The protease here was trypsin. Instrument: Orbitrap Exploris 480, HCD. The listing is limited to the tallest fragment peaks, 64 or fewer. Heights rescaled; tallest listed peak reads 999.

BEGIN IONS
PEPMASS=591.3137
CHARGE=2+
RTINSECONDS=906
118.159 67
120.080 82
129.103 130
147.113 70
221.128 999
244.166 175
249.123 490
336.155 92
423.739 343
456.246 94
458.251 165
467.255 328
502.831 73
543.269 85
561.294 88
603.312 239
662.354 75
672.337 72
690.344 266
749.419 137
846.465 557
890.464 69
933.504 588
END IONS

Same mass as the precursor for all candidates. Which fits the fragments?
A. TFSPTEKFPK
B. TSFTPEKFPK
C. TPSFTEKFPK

A.

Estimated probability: 0.99
What each peak is: 120.080 imm(F), 129.103 y1-H2O, 147.113 y1, 221.128 a2, 244.166 y2, 249.123 b2, 336.155 b3, 423.739 y7++, 456.246 internal PTEK, 458.251 y8-H2O++, 467.255 y8++, 603.312 internal PTEKF, 749.419 y6, 846.465 y7, 933.504 y8